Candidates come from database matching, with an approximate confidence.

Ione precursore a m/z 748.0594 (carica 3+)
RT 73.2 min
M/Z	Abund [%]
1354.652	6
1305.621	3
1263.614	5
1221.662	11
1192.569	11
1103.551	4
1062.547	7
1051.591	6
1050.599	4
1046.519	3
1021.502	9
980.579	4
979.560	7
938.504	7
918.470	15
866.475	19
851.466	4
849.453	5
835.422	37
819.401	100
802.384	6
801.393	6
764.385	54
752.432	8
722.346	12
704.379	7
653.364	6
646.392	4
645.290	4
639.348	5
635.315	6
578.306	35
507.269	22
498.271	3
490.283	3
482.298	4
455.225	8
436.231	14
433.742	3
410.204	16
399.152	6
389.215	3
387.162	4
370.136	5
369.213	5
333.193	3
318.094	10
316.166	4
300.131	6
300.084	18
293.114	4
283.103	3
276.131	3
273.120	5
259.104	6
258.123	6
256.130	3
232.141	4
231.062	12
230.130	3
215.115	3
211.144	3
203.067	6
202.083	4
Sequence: LPTGLGNVNLAGNWAWAAGFGR
Est. probability: 99%
Mods: none
Molecular formula: C103H152N30O27
Explained intensity: 45%
Bonds covered: 15 of 21
Taxon: Galleria mellonella
Order not shown by the fragments: L1-P2, T3-G4, G6-N7, G12-N13, G19-F20, G21-R22
Labelled peaks: [(211.144, "b2"), (215.115, "y2-NH3"), (230.130, "int. WA-CO"), (232.141, "y2"), (256.130, "int. PTG"), (258.123, "int. WA"), (369.213, "b4"), (436.231, "y4"), (482.298, "b5"), (507.269, "y5"), (578.306, "y6"), (653.364, "b7"), (752.432, "b8"), (764.385, "y7"), (835.422, "y8"), (849.453, "b9-NH3"), (866.475, "b9"), (979.560, "b10"), (1021.502, "y9"), (1050.599, "b11"), (1192.569, "y11"), (1221.662, "b13"), (1263.614, "y12")]

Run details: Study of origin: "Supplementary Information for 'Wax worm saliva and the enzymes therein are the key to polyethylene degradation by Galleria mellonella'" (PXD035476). The origin of the sample is Galleria mellonella. The sample: material: saliva; time: larva; medium: beeswax. The digest was prepared with trypsin. Spectra from Q Exactive HF.